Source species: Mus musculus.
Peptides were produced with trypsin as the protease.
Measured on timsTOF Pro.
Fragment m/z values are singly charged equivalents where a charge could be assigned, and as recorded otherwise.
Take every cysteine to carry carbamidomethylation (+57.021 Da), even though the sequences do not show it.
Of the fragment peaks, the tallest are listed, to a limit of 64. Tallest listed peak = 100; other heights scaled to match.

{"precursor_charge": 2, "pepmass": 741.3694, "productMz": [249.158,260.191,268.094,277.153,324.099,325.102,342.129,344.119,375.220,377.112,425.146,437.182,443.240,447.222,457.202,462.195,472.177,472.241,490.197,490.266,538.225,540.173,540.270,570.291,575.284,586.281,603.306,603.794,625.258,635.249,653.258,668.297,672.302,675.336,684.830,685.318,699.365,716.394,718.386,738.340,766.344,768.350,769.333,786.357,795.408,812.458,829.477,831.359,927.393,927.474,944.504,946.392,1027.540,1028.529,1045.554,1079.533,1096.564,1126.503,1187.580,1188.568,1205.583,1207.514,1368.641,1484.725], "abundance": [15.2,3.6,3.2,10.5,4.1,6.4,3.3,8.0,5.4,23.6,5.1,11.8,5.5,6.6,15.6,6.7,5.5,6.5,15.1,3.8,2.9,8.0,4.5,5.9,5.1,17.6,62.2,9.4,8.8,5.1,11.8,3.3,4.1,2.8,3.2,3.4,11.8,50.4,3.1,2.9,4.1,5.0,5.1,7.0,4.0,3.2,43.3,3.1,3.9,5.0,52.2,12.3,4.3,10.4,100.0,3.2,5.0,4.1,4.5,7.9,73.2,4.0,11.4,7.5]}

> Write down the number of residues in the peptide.
It has 12 residues.

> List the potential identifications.
IYCTDLLNNDLK
Est. probability: 99%
Alternatives: none

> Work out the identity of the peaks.
249.158 is a2, 277.153 is b2, 324.099 is internal YC, 344.119 is internal NND, 375.220 is y3, 377.112 is internal CTD, 425.146 is internal YCT, 437.182 is b3, 457.202 is internal LNND, 472.241 is y4-NH3, 490.197 is internal CTDL, 538.225 is b4, 540.173 is internal YCTD, 586.281 is y5-NH3, 603.306 is y5, 635.249 is b5-H2O, 653.258 is b5, 684.830 is y11^2, 699.365 is y6-NH3, 716.394 is y6, 766.344 is b6, 812.458 is y7-NH3, 829.477 is y7, 927.474 is y8-NH3, 944.504 is y8, 1027.540 is y9-H2O, 1028.529 is y9-NH3, 1045.554 is y9, 1187.580 is y10-H2O, 1188.568 is y10-NH3, 1205.583 is y10, 1368.641 is y11

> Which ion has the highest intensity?
m/z: 1045.554 | Ion: y9 | Description: the last 9 residues (TDLLNNDLK), charge 1+

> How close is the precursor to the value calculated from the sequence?
From the calculated m/z, 741.3689, an error of +0.7 ppm follows.